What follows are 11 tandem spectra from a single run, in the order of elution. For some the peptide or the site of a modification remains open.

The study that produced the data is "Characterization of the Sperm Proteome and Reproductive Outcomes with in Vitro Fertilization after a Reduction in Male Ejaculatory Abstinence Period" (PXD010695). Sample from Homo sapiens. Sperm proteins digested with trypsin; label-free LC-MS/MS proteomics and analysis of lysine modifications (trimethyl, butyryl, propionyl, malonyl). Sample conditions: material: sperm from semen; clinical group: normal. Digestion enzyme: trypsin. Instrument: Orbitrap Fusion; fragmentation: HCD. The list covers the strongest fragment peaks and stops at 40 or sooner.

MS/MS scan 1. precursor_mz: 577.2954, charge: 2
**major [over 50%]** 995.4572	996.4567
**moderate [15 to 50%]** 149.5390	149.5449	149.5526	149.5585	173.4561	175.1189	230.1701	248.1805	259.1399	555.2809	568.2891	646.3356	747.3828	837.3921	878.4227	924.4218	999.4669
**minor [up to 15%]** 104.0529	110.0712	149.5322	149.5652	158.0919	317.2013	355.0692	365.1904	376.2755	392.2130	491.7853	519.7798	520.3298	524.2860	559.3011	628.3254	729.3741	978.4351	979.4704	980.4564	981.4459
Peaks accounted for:
y(1): 175.1189
y(8): 837.3921
b(1): 317.2013
b(4): 559.3011
b(5): 646.3356
b(6): 747.3828
b(7): 878.4227
b(8): 979.4704
y(1)-NH3: 158.0919
y(2)-NH3: 259.1399
b(5)-H2O: 628.3254
b(6)-H2O: 729.3741
parent-H2O²⁺: 568.2891
M immonium: 104.0529
cleaved tag: 230.1701
Top hit: [TMT6plex]-SGNASTMTR
Reliability: 99%
Lower-ranked matches: none
PTMs: a TMT 6/10/11-plex tag on the N-terminus
Calculated monoisotopic mass: 1152.5760 Da
Precursor mass error: +0.2 ppm
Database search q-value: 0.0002
Species: Homo sapiens
Neutral mass: 1152.576 Da

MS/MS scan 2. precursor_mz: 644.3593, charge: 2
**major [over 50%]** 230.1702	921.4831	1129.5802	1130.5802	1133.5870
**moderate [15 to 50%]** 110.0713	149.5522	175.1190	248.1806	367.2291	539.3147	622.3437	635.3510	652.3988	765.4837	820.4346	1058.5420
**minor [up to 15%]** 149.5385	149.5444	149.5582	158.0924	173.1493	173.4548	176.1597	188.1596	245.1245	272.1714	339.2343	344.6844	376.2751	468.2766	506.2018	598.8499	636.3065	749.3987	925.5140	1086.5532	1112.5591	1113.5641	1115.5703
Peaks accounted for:
y(1): 175.1190
y(6): 749.3987
y(7): 820.4346
y(8): 921.4831
b(1): 367.2291
b(2): 468.2766
b(3): 539.3147
b(4): 652.3988
b(5): 765.4837
b(6): 925.5140
y(1)-NH3: 158.0924
y(2)-NH3: 245.1245
y(4)-NH3: 506.2018
a(1): 339.2343
parent-H2O²⁺: 635.3510
H immonium: 110.0713
cleaved tag: 230.1702
Top hit: [TMT6plex]-HTAIIC[Carbamidomethyl]TSR
Reliability: 90%
Lower-ranked matches: none
PTMs: a TMT 6/10/11-plex tag on the N-terminus and carbamidomethylation on C6
Calculated monoisotopic mass: 1286.6968 Da
Precursor mass error: +5.6 ppm
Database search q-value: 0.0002
Species: Homo sapiens
Neutral mass: 1286.704 Da

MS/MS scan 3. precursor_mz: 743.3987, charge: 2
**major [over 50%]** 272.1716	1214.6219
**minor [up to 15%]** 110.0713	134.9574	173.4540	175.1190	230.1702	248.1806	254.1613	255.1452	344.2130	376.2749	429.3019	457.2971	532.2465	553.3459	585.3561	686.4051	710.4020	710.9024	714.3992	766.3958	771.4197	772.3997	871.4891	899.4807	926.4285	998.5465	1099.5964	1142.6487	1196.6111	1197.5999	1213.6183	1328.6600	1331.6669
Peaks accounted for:
y(1): 175.1190
y(2): 272.1716
y(7): 772.3997
b(1): 344.2130
b(2): 457.2971
b(3): 585.3561
b(4): 714.3992
b(5): 771.4197
b(6): 899.4807
b(7): 998.5465
b(8): 1099.5964
b(9): 1214.6219
y(2)-H2O: 254.1613
y(2)-NH3: 255.1452
b(9)-H2O: 1196.6111
b(9)-NH3: 1197.5999
a(2): 429.3019
a(4): 686.4051
a(6): 871.4891
cleaved tag: 230.1702
Top hit: [TMT6plex]-NLQEGQVTDPR
Reliability: 99%
Lower-ranked matches: none
PTMs: a TMT 6/10/11-plex tag on the N-terminus
Calculated monoisotopic mass: 1484.7786 Da
Precursor mass error: +2.8 ppm
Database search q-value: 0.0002
Species: Homo sapiens
Neutral mass: 1484.783 Da

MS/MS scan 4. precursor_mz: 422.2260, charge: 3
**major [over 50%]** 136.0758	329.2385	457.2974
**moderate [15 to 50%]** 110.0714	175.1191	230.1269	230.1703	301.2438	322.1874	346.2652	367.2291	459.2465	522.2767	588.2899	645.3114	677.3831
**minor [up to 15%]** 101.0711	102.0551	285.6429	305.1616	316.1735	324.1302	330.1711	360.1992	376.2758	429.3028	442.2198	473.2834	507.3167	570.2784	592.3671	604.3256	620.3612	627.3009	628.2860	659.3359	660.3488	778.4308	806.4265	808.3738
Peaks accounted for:
y(1): 175.1191
y(2): 322.1874
y(3): 459.2465
y(3)²⁺: 230.1269
y(4): 588.2899
y(5): 645.3114
y(6): 808.3738
b(1): 329.2385
b(2): 457.2974
b(3): 620.3612
b(4): 677.3831
b(5): 806.4265
y(2)-NH3: 305.1616
y(3)-NH3: 442.2198
y(4)-H2O: 570.2784
y(4)-H2O²⁺: 285.6429
y(5)-H2O: 627.3009
y(5)-NH3: 628.2860
a(1): 301.2438
a(2): 429.3028
a(3): 592.3671
a(5): 778.4308
GEH internal: 324.1302
Q immonium: 101.0711
E immonium: 102.0551
H immonium: 110.0714
Y immonium: 136.0758
cleaved tag: 230.1703
Top hit: [TMT6plex]-VQYGEHFR
Reliability: 99%
Lower-ranked matches: none
PTMs: a TMT 6/10/11-plex tag on the N-terminus
Calculated monoisotopic mass: 1263.6563 Da
Precursor mass error: -0.1 ppm
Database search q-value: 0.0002
Species: Homo sapiens
Neutral mass: 1263.656 Da

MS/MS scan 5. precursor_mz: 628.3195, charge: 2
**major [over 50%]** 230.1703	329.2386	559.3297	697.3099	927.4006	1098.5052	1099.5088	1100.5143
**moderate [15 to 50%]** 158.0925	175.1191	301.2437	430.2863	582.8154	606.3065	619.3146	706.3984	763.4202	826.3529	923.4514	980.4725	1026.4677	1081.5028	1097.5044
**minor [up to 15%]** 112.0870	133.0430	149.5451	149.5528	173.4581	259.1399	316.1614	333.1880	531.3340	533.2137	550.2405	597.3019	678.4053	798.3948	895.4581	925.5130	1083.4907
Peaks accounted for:
y(1): 175.1191
y(3): 333.1880
y(5): 550.2405
y(6): 697.3099
y(7): 826.3529
y(8): 927.4006
b(1): 329.2386
b(2): 430.2863
b(3): 559.3297
b(4): 706.3984
b(5): 763.4202
b(6): 923.4514
b(7): 980.4725
y(1)-NH3: 158.0925
y(2)-NH3: 259.1399
y(3)-NH3: 316.1614
y(5)-NH3: 533.2137
a(1): 301.2437
a(3): 531.3340
a(4): 678.4053
a(6): 895.4581
parent-H2O²⁺: 619.3146
R-NH3 immonium: 112.0870
C(cam) immonium: 133.0430
cleaved tag: 230.1703
Top hit: [TMT6plex]-VTEFGC[Carbamidomethyl]GTR
Reliability: 99%
Lower-ranked matches: none
PTMs: a TMT 6/10/11-plex tag on the N-terminus and carbamidomethylation on C6
Calculated monoisotopic mass: 1254.6230 Da
Precursor mass error: +1.2 ppm
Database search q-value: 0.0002
Species: Homo sapiens
Neutral mass: 1254.624 Da

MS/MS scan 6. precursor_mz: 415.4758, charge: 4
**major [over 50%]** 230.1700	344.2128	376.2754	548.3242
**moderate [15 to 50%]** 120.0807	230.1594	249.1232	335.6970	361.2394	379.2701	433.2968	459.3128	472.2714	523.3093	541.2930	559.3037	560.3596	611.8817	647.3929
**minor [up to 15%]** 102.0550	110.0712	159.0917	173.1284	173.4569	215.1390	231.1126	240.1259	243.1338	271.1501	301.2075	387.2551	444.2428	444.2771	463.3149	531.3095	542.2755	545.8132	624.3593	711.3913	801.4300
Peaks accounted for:
y(1): 376.2754
y(2): 523.3093
y(3): 624.3593
y(4): 711.3913
b(1): 344.2128
b(2): 472.2714
b(3): 559.3037
b(5): 801.4300
y(2)-CH4SO: 459.3128
y(3)-CH4SO: 560.3596
y(4)-CH4SO: 647.3929
b(3)-H2O: 541.2930
b(3)-NH3: 542.2755
a(2): 444.2771
a(3): 531.3095
LE-CO internal: 215.1390
LE internal: 243.1338
E immonium: 102.0550
F immonium: 120.0807
cleaved tag: 230.1700
Top hit: [TMT6plex]-NQSLEFSTM[Oxidation]K[TMT6plex]
Reliability: 99%
Lower-ranked matches: none
PTMs: a TMT 6/10/11-plex tag on the N-terminus, oxidation on M9 and a TMT 6/10/11-plex tag on K10
Calculated monoisotopic mass: 1657.8751 Da
Precursor mass error: -0.6 ppm
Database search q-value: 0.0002
Species: Homo sapiens
Neutral mass: 1657.874 Da

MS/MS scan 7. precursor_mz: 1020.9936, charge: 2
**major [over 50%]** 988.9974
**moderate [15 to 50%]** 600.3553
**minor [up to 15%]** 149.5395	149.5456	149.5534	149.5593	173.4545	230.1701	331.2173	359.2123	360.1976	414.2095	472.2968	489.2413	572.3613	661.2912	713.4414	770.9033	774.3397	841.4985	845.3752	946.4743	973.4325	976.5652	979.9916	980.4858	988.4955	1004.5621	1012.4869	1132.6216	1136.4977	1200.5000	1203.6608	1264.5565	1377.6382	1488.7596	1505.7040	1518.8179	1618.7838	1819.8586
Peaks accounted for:
y(3): 360.1976
y(4): 489.2413
y(10): 1200.5000
b(1): 359.2123
b(2): 472.2968
b(3): 600.3553
b(4): 713.4414
b(5): 841.4985
b(6): 1004.5621
b(7): 1132.6216
b(8): 1203.6608
y(7)-CH4SO: 774.3397
y(8)-CH4SO: 845.3752
y(9)-CH4SO: 973.4325
y(10)-CH4SO: 1136.4977
y(11)-CH4SO: 1264.5565
y(12)-CH4SO: 1377.6382
y(13)-CH4SO: 1505.7040
y(14)-CH4SO: 1618.7838
b(11)-CH4SO: 1488.7596
a(1): 331.2173
a(3): 572.3613
a(6): 976.5652
parent-CH4SO²⁺: 988.9974
parent-NH3²⁺: 1012.4869
cleaved tag: 230.1701
Top hit: [TMT6plex]-ELQLQYQASM[Oxidation]DEQGR
Reliability: 99%
Lower-ranked matches: none
PTMs: a TMT 6/10/11-plex tag on the N-terminus and oxidation on M10
Calculated monoisotopic mass: 2039.9785 Da
Precursor mass error: -2.9 ppm
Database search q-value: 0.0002
Species: Homo sapiens
Neutral mass: 2039.973 Da

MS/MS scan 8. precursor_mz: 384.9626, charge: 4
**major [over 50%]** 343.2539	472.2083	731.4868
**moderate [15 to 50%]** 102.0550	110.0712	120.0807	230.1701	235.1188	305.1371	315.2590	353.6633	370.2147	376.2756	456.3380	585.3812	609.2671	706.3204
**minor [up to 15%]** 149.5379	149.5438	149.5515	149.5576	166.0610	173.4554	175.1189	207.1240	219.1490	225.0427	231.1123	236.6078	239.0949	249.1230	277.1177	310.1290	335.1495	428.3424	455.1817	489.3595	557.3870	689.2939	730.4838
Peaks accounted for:
y(1): 175.1189
y(2): 335.1495
y(3): 472.2083
y(3)²⁺: 236.6078
y(4): 609.2671
y(4)²⁺: 305.1371
y(5): 706.3204
y(5)²⁺: 353.6633
b(1): 343.2539
b(2): 456.3380
b(3): 585.3812
y(3)-NH3: 455.1817
y(5)-NH3: 689.2939
a(1): 315.2590
a(2): 428.3424
a(3): 557.3870
PH-CO internal: 207.1240
PH internal: 235.1188
EF-CO internal: 249.1230
EF internal: 277.1177
E immonium: 102.0550
H immonium: 110.0712
F immonium: 120.0807
cleaved tag: 230.1701
Top hit: [TMT6plex]-LLEFVPHHC[Carbamidomethyl]R
Reliability: 99%
Lower-ranked matches: none
PTMs: a TMT 6/10/11-plex tag on the N-terminus and carbamidomethylation on C9
Calculated monoisotopic mass: 1535.8234 Da
Precursor mass error: -1.4 ppm
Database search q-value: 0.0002
Species: Homo sapiens
Neutral mass: 1535.821 Da

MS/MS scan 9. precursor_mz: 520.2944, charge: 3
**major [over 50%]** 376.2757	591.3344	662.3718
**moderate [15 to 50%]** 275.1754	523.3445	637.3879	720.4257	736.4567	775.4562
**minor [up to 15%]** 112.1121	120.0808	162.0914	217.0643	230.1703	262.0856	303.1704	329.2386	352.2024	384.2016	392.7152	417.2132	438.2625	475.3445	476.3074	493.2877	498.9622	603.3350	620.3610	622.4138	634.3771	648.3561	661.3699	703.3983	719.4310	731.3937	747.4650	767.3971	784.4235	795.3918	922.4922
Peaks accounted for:
y(1): 376.2757
y(2): 523.3445
y(3): 637.3879
y(4): 784.4235
y(4)²⁺: 392.7152
b(1): 329.2386
b(2): 476.3074
b(3): 591.3344
b(4): 662.3718
b(5): 775.4562
b(6): 922.4922
y(3)-NH3: 620.3610
y(4)-CH4SO: 720.4257
y(4)-NH3: 767.3971
y(4)-NH3²⁺: 384.2016
a(4): 634.3771
a(5): 747.4650
parent-CH4SO³⁺: 498.9622
M[Oxidation]N internal: 262.0856
F immonium: 120.0808
cleaved tag: 230.1703
Top hit: [TMT6plex]-VFDAIM[Oxidation]NFK[TMT6plex]
Reliability: 99%
Lower-ranked matches: none
PTMs: a TMT 6/10/11-plex tag on the N-terminus, oxidation on M6 and a TMT 6/10/11-plex tag on K9
Calculated monoisotopic mass: 1557.8631 Da
Precursor mass error: -1.1 ppm
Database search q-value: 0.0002
Species: Homo sapiens
Neutral mass: 1557.861 Da

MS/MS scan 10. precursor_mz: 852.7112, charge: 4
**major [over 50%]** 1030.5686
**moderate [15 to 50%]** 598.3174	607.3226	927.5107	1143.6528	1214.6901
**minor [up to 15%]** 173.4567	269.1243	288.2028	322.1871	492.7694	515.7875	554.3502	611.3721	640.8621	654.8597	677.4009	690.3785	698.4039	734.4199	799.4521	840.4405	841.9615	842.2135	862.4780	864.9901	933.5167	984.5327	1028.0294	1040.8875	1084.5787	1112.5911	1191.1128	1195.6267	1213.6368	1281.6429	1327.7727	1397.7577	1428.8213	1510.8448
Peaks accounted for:
y(2): 288.2028
y(11): 1281.6429
y(14)²⁺: 840.4405
y(17)²⁺: 1028.0294
b(10)²⁺: 677.4009
b(13)²⁺: 864.9901
b(25)³⁺: 1040.8875
b(9)-NH3²⁺: 611.3721
Top hit: [TMT6plex]-VLTLSERPLDFLDLERPPTTPQNEEIR
Reliability: 60%
Lower-ranked matches: none
Neutral mass: 3406.816 Da

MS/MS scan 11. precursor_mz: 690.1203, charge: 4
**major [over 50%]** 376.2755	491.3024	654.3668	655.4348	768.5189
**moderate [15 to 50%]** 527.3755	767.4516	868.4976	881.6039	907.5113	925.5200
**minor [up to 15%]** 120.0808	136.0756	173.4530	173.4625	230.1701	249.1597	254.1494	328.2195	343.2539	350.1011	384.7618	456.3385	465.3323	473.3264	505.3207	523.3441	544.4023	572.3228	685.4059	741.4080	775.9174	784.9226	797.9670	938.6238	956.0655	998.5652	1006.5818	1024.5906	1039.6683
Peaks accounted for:
y(1): 376.2755
y(2): 491.3024
y(3): 654.3668
y(4): 767.4516
y(5): 868.4976
y(6): 925.5200
y(7): 1024.5906
b(1): 343.2539
b(2): 456.3385
b(3): 527.3755
b(4): 655.4348
b(5): 768.5189
b(6): 881.6039
b(7): 938.6238
b(8): 1039.6683
y(6)-H2O: 907.5113
y(7)-H2O: 1006.5818
DSM[Oxidation] internal: 350.1011
Y immonium: 136.0756
cleaved tag: 230.1701
Top hit: [TMT6plex]-LLAQLLGTSEEDSM[Oxidation]VGTLYDK[TMT6plex]
Reliability: 99%
Lower-ranked matches: none
PTMs: a TMT 6/10/11-plex tag on the N-terminus, oxidation on M14 and a TMT 6/10/11-plex tag on K21
Calculated monoisotopic mass: 2756.4560 Da
Precursor mass error: -1.4 ppm
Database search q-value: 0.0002
Species: Homo sapiens
Neutral mass: 2756.452 Da